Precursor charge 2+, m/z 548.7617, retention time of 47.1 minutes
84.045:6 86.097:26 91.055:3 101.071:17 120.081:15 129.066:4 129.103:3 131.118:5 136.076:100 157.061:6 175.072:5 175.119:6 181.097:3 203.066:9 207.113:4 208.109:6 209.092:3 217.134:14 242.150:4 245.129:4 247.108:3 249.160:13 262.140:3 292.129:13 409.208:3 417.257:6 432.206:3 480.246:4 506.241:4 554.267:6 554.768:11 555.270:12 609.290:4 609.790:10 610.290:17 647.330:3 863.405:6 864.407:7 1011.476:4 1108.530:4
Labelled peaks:
* 86.097 = immonium L/I
* 120.081 = immonium F
* 203.066 = b2
* 84.045 = immonium E-H2O
* 175.072 = a2
* 480.246 = y4
* 409.208 = y3
* 262.140 = y2
* 129.103 = y1-H2O
Candidate peptides:
1. SDEATIAFDK (highly likely)
PTMs: none; Calculated monoisotopic mass: 1095.5084 Da; Intensity explained: 19%; Backbone bonds with an ion: 4 of 9; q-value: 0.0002; Order not fixed by the main ion series: S1-D2, E3-I6, D9-K10

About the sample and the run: Origin (species): Segatella baroniae B14. Prevotella bryantii B14 was grown anaerobically with or without monensin (ethanol vehicle control) and sampled over 72 h for label-free proteomics. The design compares monensin-treated and control cultures across time points, with triplicate cultures. Recorded for this sample: strain: B14; material: cells; medium: M2-B. Enzyme used for proteolysis: trypsin. These are HCD spectra acquired on Q Exactive HF.